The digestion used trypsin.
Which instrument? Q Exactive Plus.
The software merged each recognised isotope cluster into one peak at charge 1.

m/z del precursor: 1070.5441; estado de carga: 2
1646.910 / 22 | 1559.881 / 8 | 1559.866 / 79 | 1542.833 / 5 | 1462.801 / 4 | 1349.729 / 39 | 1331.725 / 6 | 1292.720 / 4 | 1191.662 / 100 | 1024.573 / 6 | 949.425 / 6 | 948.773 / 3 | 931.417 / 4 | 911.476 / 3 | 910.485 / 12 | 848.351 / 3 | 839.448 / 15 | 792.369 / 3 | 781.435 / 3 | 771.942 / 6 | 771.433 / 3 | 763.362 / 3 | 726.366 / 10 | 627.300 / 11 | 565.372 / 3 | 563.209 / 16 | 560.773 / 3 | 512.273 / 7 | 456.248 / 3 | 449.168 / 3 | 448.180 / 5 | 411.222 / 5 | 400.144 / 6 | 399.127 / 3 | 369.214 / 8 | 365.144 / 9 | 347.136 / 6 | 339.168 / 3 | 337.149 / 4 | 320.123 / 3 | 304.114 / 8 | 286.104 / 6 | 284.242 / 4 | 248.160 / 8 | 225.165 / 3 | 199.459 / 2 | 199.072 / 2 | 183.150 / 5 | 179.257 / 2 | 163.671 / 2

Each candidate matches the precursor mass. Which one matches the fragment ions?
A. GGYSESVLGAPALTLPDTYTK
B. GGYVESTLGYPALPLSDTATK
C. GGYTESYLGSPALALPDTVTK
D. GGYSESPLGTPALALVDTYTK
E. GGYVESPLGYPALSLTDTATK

Answer: D

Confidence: 99%
Annotated peaks: 248.160 = y2 | 411.222 = y3 | 512.273 = y4 | 627.300 = y5 | 726.366 = y6 | 839.448 = y7 | 910.485 = y8 | 1191.662 = y11 | 1292.720 = y12 | 1349.729 = y13 | 1462.801 = y14 | 1559.866 = y15 | 1646.910 = y16 | 365.144 = b4 | 949.425 = b10 | 1331.725 = y13-H2O | 1542.833 = y15-NH3 | 771.433 = y15-H2O²⁺ | 347.136 = b4-H2O | 563.209 = b6-H2O | 931.417 = b10-H2O | 337.149 = a4 | 286.104 = int(SES-H2O) | 304.114 = int(SES) | 369.214 = int(PLGT) | 565.372 = int(PALALV)